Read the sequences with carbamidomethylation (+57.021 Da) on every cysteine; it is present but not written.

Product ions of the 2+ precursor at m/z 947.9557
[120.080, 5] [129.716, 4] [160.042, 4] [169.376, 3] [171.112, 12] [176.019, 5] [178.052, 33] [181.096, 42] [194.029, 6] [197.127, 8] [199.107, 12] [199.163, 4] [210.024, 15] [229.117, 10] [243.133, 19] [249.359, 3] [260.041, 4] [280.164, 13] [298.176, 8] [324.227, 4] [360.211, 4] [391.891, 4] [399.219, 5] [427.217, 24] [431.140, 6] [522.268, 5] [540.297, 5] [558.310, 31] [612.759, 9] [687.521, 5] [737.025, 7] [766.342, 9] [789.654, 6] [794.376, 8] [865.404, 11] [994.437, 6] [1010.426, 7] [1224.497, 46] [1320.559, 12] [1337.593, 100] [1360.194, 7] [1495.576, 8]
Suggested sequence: VPPNNSNAAEDDLPTVEL [0.90]
PTMs: none; Formula: C80H127N21O32; Calculated monoisotopic mass: 1893.8956 Da; Cleavages seen: 8 of 17; Protein: Coagulation factor XIII A chain (F13A1, P00488); Protein positions: 15-32; Observed mass: 1893.897 Da
Fragment assignments: {"b13": 1337.593, "b12": 1224.497, "internal-PT-H2O": 181.096, "y5": 558.310, "internal-DLPT": 427.217, "y2-H2O": 243.133, "internal-PTV-H2O": 280.164, "internal-PT": 199.107, "b13-NH3": 1320.559, "internal-PT-CO": 171.112, "b9": 865.404, "internal-DL": 229.117, "internal-PTV": 298.176, "b2": 197.127, "b8": 794.376, "b10": 994.437, "internal-AEDD": 431.140, "y5-H2O": 540.297, "b5": 522.268, "y3": 360.211}

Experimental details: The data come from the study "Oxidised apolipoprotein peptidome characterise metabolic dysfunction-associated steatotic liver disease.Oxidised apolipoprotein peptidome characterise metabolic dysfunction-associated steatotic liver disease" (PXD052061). The sample was prepared from Homo sapiens. The workflow contained no protease digestion step. The peptides were measured on Q Exactive.